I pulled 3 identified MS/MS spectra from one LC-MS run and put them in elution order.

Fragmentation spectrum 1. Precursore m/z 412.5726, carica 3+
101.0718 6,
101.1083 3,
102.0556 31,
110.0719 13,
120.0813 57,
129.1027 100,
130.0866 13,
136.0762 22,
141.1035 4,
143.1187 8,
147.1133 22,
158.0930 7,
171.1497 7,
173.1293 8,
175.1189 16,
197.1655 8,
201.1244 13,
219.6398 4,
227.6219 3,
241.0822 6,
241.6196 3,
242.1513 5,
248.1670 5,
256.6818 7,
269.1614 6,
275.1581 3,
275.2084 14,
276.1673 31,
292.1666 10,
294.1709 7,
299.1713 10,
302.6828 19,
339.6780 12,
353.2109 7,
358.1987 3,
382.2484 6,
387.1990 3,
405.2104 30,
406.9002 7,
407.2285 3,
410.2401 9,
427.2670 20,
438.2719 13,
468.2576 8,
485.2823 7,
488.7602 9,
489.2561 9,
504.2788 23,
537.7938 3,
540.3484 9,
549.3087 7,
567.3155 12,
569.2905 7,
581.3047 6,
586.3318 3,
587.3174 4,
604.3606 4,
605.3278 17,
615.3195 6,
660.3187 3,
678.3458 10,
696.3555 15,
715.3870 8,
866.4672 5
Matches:
1. KIQGIEEYKK 99%
Interpreted peaks:
147.1133	y1
275.2084	y2
438.2719	y3
219.6398	y3^2
567.3155	y4
696.3555	y5
866.4672	y7
427.2670	b4
540.3484	b5
129.1027	y1-H2O
130.0866	y1-NH3
549.3087	y4-H2O
275.1581	y4-H2O^2
678.3458	y5-H2O
339.6780	y5-H2O^2
488.7602	y8-H2O^2
489.2561	y8-NH3^2
410.2401	b4-NH3
101.1083	a1
406.9002	prec-NH3^3
299.1713	internal IQG
101.0718	imm. Q
102.0556	imm. E
136.0762	imm. Y

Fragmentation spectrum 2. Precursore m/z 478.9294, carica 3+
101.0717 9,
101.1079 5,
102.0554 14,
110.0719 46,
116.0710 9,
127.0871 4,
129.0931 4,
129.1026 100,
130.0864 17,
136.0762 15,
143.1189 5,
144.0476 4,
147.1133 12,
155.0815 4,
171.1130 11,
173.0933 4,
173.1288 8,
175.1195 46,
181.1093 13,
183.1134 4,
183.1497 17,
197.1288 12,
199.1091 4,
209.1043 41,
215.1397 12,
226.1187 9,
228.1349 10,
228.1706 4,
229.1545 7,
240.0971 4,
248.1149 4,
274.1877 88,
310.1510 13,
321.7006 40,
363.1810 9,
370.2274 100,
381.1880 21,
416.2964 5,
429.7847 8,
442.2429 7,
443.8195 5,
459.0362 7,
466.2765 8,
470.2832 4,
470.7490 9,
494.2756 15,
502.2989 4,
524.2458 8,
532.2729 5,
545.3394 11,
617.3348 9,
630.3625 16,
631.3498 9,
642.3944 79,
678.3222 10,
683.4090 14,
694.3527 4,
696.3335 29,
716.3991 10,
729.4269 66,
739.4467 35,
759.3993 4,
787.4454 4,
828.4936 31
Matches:
1. HATAISDPPELKR 99%
Interpreted peaks:
175.1195	y1
416.2964	y3
545.3394	y4
642.3944	y5
321.7006	y5^2
739.4467	y6
370.2274	y6^2
209.1043	b2
310.1510	b3
381.1880	b4
494.2756	b5
696.3335	b7
363.1810	b4-H2O
678.3222	b7-H2O
181.1093	a2
466.2765	a5
155.0815	internal AT-H2O
173.0933	internal AT
101.1079	imm. K
102.0554	imm. E
110.0719	imm. H

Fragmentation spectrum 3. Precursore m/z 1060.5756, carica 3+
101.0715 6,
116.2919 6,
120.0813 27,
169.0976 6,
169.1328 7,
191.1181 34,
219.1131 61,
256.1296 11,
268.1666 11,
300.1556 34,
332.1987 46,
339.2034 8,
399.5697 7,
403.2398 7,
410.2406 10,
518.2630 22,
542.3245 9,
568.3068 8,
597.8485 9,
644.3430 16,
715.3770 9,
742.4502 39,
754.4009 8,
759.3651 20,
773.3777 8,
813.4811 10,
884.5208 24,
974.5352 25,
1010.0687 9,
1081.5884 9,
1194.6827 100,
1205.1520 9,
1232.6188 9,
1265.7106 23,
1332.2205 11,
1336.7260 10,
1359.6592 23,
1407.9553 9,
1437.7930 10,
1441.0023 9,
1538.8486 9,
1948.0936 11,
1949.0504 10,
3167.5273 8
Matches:
1. AFLADPSAFVAAAPVAAATTAAPAAAAAPAKVEAK 90%
Interpreted peaks:
742.4502	y7
813.4811	y8
884.5208	y9
1194.6827	y13
597.8485	y13^2
1265.7106	y14
1437.7930	y16
1538.8486	y17
1948.0936	y22
974.5352	y22^2
1010.0687	y23^2
219.1131	b2
332.1987	b3
403.2398	b4
518.2630	b5
773.3777	b8
1232.6188	b13
191.1181	a2
169.0976	internal AP
256.1296	internal PSA
268.1666	internal APV
300.1556	internal LAD
339.2034	internal AAPV
410.2406	internal PVAAA
120.0813	imm. F

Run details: Species in the dataset: Homo sapiens and Mus musculus. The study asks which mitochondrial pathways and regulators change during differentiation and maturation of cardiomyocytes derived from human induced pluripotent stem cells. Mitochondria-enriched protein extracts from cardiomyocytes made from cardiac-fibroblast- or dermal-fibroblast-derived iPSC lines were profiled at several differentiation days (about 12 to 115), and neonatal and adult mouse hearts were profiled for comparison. Experimental condition: material: iPSC-derived cardiomyocytes; time: day 39 of differentiation; extract: mitochondria-enriched protein extract. The peptides result from digestion with trypsin. The instrument in this experiment was Q Exactive.